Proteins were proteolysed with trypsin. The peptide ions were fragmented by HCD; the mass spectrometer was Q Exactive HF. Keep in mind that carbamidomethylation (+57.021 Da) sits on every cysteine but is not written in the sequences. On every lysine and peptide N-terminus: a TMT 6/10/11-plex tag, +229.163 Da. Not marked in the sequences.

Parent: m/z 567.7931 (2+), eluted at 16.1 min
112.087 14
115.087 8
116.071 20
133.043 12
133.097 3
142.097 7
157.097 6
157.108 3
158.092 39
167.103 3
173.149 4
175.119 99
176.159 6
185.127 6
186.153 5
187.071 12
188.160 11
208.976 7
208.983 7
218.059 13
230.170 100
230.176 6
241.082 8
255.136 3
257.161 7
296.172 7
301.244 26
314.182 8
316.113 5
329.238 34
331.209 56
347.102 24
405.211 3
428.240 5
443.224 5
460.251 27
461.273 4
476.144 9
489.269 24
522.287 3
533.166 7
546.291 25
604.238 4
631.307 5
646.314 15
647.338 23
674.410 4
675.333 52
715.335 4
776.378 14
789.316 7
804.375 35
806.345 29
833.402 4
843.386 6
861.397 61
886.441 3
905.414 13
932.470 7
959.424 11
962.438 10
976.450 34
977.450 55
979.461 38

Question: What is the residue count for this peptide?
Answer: A total of 8 residues.

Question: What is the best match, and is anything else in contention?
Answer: VCGEEGVR [0.99]

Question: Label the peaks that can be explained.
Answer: {"imm. R-NH3": 112.087, "imm. C(cam)": 133.043, "int. GV": 157.097, "y1-H2O": 157.108, "y1-NH3": 158.092, "y1": 175.119, "int. GE": 187.071, "int. CG": 218.059, "whole tag": 230.170, "y2-NH3": 257.161, "a1": 301.244, "y3-NH3": 314.182, "int. GEE": 316.113, "b1": 329.238, "y3": 331.209, "int. CGE": 347.102, "y4-NH3": 443.224, "y4": 460.251, "a2": 461.273, "int. CGEE": 476.144, "b2": 489.269, "b3": 546.291, "y6": 646.314, "a4": 647.338, "b4": 675.333, "a5": 776.378, "y7-NH3": 789.316, "b5": 804.375, "y7": 806.345, "a6": 833.402, "b6-H2O": 843.386, "b6": 861.397}

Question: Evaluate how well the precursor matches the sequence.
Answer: The deviation from the calculated m/z of 567.7924 is +1.3 ppm.

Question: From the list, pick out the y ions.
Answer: y1, y3, y4, y6 and y7.

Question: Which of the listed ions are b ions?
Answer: b1, b2, b3, b4, b5 and b6.